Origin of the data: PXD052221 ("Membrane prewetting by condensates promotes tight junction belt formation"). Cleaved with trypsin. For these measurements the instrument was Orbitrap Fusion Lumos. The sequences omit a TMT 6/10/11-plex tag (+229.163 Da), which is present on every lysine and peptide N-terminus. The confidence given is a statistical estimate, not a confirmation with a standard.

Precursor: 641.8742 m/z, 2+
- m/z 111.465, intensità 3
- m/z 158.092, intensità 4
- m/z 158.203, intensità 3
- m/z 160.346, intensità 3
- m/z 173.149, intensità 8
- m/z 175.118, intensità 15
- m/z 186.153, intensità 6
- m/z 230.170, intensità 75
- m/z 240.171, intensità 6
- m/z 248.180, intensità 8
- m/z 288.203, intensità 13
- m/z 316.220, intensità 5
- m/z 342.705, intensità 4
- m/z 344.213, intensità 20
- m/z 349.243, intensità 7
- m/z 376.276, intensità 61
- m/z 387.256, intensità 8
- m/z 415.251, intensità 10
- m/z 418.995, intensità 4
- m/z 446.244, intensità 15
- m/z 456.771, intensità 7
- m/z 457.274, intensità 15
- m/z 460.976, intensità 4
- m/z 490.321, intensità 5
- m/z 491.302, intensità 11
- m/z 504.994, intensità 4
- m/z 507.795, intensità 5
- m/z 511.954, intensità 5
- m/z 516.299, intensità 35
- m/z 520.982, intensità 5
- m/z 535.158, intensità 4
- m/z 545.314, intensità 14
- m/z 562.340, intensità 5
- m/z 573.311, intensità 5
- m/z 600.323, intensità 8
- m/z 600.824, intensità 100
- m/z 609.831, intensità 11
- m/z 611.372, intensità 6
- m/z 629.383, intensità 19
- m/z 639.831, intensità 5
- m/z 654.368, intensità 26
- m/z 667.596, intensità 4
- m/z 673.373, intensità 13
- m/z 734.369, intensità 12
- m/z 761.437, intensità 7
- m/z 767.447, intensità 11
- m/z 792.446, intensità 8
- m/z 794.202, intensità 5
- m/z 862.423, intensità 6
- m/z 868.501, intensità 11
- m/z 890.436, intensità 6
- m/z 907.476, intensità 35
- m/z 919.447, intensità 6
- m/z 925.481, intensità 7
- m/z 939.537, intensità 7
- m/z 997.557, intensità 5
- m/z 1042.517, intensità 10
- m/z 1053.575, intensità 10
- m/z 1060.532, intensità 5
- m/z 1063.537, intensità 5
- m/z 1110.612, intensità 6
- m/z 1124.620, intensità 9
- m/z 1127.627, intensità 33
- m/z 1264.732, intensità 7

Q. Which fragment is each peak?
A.
230.170  cleaved tag
316.220  a1
344.213  b1
376.276  y1
387.256  a2
415.251  b2
491.302  y2
516.299  b3
611.372  b4-18
629.383  b4
654.368  y3
767.447  y4
792.446  b5
868.501  y5
907.476  b6
939.537  y6

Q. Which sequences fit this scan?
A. NATIYDK (prob. 99%)